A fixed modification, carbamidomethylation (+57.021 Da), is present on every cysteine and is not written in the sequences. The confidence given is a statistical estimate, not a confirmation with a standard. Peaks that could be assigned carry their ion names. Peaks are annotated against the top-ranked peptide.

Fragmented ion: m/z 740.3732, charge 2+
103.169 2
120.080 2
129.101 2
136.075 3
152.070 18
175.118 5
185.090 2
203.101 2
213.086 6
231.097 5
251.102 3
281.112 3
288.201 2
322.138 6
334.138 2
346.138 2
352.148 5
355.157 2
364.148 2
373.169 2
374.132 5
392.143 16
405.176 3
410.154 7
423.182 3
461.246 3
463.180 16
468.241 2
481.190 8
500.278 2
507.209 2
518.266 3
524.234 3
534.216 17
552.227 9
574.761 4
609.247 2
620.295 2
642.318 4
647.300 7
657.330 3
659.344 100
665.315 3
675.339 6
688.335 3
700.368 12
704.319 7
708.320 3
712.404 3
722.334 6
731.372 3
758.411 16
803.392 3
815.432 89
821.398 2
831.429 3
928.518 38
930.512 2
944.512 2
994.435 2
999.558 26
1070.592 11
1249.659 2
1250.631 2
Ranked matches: unidentified

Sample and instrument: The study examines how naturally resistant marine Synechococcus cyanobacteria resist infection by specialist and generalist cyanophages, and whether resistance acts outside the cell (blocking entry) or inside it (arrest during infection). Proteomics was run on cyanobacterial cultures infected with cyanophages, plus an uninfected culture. Sample conditions: organism: Synechococcus; treatment: cyanophage infection. The protease here was trypsin. The measurements used Q Exactive as the mass spectrometer and HCD for fragmentation.